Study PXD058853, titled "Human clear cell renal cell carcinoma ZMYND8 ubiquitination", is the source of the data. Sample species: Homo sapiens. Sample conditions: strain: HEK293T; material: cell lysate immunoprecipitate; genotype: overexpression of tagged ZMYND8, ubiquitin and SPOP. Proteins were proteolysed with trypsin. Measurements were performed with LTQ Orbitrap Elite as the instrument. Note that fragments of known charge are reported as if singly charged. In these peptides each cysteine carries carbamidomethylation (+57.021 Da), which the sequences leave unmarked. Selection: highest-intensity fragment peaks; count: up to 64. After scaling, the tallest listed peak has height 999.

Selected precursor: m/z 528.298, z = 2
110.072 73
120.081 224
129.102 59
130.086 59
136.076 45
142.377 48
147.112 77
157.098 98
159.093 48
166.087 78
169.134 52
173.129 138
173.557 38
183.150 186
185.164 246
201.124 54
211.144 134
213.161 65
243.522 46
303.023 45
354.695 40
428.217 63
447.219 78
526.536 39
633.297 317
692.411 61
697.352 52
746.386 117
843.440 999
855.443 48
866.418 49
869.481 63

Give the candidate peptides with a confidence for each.
1) VLPLWGNEK (99%)

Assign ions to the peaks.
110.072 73 none
120.081 224 none
129.102 59 y1-18
130.086 59 y1-17
136.076 45 none
142.377 48 none
147.112 77 y1
157.098 98 none
159.093 48 Imm-W
166.087 78 none
169.134 52 none
173.129 138 none
173.557 38 none
183.150 186 LP-28 internal
185.164 246 a2
201.124 54 none
211.144 134 LP internal
213.161 65 b2
243.522 46 none
303.023 45 none
354.695 40 none
428.217 63 none
447.219 78 y4
526.536 39 none
633.297 317 y5
692.411 61 none
697.352 52 none
746.386 117 y6
843.440 999 y7
855.443 48 none
866.418 49 none
869.481 63 none